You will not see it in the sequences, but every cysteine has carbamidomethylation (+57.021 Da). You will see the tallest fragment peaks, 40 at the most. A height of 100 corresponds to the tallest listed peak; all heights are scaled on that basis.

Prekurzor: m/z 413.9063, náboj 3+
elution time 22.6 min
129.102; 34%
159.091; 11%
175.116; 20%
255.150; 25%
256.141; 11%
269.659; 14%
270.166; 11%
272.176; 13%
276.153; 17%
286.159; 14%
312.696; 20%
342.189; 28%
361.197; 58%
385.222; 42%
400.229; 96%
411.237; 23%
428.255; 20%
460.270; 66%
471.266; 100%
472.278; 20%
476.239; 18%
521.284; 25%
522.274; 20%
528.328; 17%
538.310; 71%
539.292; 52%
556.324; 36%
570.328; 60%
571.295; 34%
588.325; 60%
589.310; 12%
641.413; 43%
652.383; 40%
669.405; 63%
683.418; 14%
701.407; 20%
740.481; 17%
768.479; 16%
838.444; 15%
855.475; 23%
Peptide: AGKQPGLQVWR
Confidence: 90%
Modifications: none
Backbone bonds with an ion: 7 of 10
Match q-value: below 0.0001
Residues the ladder does not order: A1-G2, K3-Q4, P5-G6
Annotation:
460.270 → y3
588.325 → y4
361.197 → y2
539.292 → b6
385.222 → b4
652.383 → b7
556.324 → y9++
571.295 → y4-NH3
521.284 → b6-H2O
411.237 → GKQP internal
855.475 → y7
175.116 → y1
522.274 → b6-NH3
701.407 → y5
838.444 → y7-NH3
159.091 → Imm-W

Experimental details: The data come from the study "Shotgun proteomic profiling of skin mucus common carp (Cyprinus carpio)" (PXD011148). Sample: Cyprinus carpio. Mucus solubilized in urea/thiourea/CHAPS lysis buffer, sonicated; 1D SDS-PAGE, silver staining, in-gel trypsin digestion; nano-LC on a 25 cm PepMap C18 column, TripleTOF 5600+ with IDA library runs and SWATH quantification. Recorded for this sample: material: skin mucus; treatment: Ichthyophthirius multifiliis exposure by cohabitation; time: 1 day post-exposure; group: exposed 1 day. The protease used was trypsin. Measured on TripleTOF 5600.